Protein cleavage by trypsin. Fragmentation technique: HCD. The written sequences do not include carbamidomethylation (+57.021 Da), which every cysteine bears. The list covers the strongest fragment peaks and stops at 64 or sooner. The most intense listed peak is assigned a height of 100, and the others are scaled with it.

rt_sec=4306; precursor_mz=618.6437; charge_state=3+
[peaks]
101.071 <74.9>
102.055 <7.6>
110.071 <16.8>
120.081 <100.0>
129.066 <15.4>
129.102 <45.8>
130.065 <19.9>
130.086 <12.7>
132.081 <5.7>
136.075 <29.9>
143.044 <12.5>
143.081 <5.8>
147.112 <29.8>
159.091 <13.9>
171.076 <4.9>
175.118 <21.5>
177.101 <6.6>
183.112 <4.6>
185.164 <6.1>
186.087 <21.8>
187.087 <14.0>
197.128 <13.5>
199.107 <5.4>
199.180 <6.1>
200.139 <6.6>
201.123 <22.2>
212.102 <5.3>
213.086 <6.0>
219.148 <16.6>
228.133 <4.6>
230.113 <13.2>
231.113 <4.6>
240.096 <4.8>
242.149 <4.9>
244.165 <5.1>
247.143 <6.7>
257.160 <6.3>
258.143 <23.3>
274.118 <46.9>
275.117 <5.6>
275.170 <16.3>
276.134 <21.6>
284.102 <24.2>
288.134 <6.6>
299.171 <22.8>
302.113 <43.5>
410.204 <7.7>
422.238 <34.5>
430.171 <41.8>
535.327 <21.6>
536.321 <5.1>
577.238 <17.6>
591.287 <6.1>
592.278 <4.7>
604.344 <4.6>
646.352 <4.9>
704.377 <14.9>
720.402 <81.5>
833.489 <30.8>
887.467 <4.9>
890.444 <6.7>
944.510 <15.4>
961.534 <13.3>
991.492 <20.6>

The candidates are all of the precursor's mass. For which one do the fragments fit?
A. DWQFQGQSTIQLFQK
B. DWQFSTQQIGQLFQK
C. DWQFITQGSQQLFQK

Choose B, DWQFSTQQIGQLFQK. Matched fragment ions of the b and y series: 7 for A, 10 for B and 7 for C.

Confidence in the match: 99%
Identified fragments: 120.08 -> Imm-F | 720.40 -> y6+ | 101.07 -> Imm-Q | 274.12 -> a2+ | 129.10 -> y1-H2O+ | 302.11 -> b2+ | 430.17 -> b3+ | 422.24 -> y3+ | 833.49 -> y7+ | 147.11 -> y1+ | 284.10 -> b2-H2O+ | 258.14 -> y2-NH3+ | 299.17 -> int QIG | 186.09 -> int GQ | 535.33 -> y4+ | 276.13 -> int QF | 577.24 -> b4+ | 275.17 -> y2+ | 944.51 -> y8-NH3+ | 159.09 -> Imm-W | 961.53 -> y8+ | 230.11 -> int TQ | 130.09 -> y1-NH3+ | 257.16 -> y2-H2O+ | 212.10 -> int TQ-H2O | 646.35 -> y5-NH3+ | 242.15 -> int QI